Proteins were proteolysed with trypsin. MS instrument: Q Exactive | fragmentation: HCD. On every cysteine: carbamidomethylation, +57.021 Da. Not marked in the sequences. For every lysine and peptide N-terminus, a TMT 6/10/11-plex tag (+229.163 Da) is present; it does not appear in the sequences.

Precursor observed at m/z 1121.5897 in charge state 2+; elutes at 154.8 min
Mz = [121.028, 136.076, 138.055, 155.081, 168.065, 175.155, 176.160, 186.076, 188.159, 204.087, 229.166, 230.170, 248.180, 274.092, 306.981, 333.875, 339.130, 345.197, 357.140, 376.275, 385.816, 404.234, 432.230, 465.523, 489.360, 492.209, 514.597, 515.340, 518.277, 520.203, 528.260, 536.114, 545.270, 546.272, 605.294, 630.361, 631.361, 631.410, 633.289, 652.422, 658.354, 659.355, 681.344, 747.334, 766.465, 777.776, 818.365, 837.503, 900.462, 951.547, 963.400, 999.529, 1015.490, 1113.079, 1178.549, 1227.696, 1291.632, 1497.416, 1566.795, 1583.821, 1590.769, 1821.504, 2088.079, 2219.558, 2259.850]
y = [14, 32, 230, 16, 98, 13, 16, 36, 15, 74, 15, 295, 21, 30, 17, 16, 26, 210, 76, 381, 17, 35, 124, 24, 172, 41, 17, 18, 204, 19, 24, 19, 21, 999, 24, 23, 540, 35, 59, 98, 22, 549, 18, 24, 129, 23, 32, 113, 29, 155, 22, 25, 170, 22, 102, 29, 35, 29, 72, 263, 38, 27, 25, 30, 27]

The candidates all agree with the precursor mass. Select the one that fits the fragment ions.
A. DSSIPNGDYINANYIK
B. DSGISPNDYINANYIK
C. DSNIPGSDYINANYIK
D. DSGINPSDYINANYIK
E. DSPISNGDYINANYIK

The answer is C. Number of matched b and y ions: 14 for A, 14 for B, 17 for C, 14 for D and 14 for E.

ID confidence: high, 99%
Labelled peaks: b(3) at 546.272 | b(4) at 659.355 | a(4) at 631.361 | y(1) at 376.275 | whole tag at 230.170 | y(12) at 1583.821 | b(1) at 345.197 | a(3) at 518.277 | y(2) at 489.360 | b(8) at 1015.490 | y(6) at 951.547 | y(4) at 766.465 | b(2) at 432.230 | y(5) at 837.503 | b(9) at 1178.549 | y(3) at 652.422 | int. PGSD at 357.140 | y(12)-17 at 1566.795 | int. PGSDYI at 633.289 | b(13) at 1590.769 | a(2) at 404.234 | b(10) at 1291.632 | imm(Y) at 136.076 | b(7) at 900.462 | y(8) at 1227.696 | b(3)-18 at 528.260 | precursor-17^2+ at 1113.079 | int. PGSDY at 520.203 | int. PG at 155.081